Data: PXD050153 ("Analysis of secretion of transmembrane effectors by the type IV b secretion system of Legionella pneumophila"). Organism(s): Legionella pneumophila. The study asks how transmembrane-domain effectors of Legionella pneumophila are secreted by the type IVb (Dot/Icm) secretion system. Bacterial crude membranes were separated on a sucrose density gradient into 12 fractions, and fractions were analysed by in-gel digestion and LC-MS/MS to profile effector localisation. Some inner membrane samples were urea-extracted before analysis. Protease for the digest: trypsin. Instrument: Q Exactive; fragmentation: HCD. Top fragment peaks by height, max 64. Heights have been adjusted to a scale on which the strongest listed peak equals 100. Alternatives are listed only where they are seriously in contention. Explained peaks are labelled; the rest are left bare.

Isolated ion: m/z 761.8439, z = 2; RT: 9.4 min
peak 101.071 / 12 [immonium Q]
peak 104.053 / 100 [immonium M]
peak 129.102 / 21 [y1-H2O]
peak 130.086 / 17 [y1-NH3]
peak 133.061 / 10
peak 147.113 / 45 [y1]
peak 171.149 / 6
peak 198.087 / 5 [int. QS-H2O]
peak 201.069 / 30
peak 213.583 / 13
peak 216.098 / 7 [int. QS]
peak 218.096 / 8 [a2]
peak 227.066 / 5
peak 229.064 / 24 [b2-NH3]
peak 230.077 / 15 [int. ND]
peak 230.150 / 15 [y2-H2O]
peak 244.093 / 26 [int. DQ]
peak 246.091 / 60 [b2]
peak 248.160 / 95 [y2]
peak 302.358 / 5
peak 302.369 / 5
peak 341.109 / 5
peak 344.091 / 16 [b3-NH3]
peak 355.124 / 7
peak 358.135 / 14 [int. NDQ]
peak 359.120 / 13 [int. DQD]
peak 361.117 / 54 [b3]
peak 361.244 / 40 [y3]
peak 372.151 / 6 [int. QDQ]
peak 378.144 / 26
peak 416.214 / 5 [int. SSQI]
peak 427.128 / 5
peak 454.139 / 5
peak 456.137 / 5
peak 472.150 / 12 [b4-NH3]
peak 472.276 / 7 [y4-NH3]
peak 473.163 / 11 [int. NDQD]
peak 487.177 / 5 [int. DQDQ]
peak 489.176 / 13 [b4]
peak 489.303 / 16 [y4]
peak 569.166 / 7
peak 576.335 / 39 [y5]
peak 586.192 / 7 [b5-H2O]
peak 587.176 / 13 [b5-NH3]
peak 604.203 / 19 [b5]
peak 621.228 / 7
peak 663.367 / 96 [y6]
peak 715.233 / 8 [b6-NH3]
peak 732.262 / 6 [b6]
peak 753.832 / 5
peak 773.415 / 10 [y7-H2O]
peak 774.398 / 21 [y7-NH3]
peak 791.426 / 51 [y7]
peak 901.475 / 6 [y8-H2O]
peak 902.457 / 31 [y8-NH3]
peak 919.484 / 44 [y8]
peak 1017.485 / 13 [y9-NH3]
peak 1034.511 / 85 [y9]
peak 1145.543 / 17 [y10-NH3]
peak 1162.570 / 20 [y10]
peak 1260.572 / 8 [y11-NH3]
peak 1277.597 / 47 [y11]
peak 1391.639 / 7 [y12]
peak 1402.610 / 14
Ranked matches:
* MNDQDQQSSQITK (0.99)
Mods: none | Formula: C59H99N19O26S | Mass error: +0.2 ppm | Intensity explained: 88% | Backbone bonds with an ion: 12 of 12 | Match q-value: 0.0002 | Measured neutral mass: 1521.673 Da